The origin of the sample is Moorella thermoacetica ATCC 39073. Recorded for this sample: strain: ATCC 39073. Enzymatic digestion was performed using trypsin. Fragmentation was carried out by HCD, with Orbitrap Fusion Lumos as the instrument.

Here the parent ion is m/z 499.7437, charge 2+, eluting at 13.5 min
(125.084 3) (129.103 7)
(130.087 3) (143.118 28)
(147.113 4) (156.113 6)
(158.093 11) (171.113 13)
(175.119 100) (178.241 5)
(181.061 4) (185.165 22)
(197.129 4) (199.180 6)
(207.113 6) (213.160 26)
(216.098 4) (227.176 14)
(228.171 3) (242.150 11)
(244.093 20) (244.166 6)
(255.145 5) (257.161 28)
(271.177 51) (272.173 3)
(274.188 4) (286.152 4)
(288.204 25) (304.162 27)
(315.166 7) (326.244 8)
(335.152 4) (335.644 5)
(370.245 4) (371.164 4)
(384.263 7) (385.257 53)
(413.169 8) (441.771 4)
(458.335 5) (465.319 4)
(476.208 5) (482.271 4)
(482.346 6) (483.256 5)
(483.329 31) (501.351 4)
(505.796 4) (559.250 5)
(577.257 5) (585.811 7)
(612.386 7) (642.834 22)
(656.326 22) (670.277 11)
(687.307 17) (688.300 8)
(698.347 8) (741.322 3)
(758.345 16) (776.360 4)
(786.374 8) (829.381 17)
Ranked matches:
#1 AGDVPADEPK (confidence 0.90)
Mods: none; Formula: C42H67N11O17; Monoisotopic mass: 997.4716 Da; Precursor mass error: +1.2 ppm; Share of listed intensity explained: 8%; Bond coverage: 4 of 9; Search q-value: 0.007
Fragment assignments:
(125.084 3)[?] (129.103 7)[y1-H2O]
(130.087 3)[y1-NH3] (143.118 28)[?]
(147.113 4)[y1] (156.113 6)[?]
(158.093 11)[?] (171.113 13)[?]
(175.119 100)[?] (178.241 5)[?]
(181.061 4)[?] (185.165 22)[?]
(197.129 4)[?] (199.180 6)[?]
(207.113 6)[?] (213.160 26)[?]
(216.098 4)[a3] (227.176 14)[?]
(228.171 3)[?] (242.150 11)[?]
(244.093 20)[b3] (244.166 6)[y2]
(255.145 5)[?] (257.161 28)[?]
(271.177 51)[?] (272.173 3)[?]
(274.188 4)[?] (286.152 4)[?]
(288.204 25)[?] (304.162 27)[?]
(315.166 7)[?] (326.244 8)[?]
(335.152 4)[?] (335.644 5)[?]
(370.245 4)[?] (371.164 4)[?]
(384.263 7)[?] (385.257 53)[?]
(413.169 8)[?] (441.771 4)[?]
(458.335 5)[?] (465.319 4)[?]
(476.208 5)[?] (482.271 4)[?]
(482.346 6)[?] (483.256 5)[?]
(483.329 31)[?] (501.351 4)[?]
(505.796 4)[?] (559.250 5)[?]
(577.257 5)[?] (585.811 7)[?]
(612.386 7)[?] (642.834 22)[?]
(656.326 22)[y6] (670.277 11)[?]
(687.307 17)[?] (688.300 8)[?]
(698.347 8)[?] (741.322 3)[?]
(758.345 16)[?] (776.360 4)[?]
(786.374 8)[?] (829.381 17)[?]